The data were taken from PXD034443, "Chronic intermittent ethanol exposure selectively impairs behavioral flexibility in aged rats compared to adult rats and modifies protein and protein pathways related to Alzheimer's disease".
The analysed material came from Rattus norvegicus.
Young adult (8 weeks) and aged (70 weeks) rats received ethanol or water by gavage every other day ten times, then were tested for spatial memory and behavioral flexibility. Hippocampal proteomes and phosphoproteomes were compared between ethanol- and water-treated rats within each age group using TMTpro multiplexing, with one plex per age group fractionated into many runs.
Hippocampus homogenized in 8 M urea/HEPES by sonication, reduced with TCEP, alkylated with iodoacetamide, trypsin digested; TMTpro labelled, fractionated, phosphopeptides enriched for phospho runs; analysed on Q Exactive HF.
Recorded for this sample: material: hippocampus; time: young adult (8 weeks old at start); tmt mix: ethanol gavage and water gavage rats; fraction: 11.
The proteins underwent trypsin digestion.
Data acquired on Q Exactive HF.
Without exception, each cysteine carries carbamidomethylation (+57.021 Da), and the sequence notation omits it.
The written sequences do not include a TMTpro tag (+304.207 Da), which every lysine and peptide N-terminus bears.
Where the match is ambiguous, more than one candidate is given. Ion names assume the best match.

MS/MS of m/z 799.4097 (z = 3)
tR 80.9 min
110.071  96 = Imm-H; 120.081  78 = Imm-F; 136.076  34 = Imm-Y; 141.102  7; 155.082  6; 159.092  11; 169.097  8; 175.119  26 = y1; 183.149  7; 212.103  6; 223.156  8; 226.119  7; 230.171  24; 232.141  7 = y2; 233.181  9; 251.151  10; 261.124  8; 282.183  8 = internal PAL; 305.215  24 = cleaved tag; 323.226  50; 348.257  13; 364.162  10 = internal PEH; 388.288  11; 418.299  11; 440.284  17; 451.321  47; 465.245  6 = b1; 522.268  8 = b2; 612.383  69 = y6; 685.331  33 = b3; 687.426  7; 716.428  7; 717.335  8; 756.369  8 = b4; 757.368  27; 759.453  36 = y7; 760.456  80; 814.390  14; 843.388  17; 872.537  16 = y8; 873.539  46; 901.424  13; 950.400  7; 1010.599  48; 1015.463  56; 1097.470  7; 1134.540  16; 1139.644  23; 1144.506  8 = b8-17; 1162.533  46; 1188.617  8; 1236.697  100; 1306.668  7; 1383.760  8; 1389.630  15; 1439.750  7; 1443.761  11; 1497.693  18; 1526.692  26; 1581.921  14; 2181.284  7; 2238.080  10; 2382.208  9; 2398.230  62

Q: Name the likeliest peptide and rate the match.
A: CGYAGSNFPEHIFPALVGR
Confidence: near certain, 99%

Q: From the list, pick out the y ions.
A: y1, y2, y6, y7 and y8.

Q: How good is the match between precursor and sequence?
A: We calculate m/z 799.4095, so the error is +0.2 ppm.

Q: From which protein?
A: Actin-related protein 2 (Actr2, Q5M7U6), residues 20 to 38.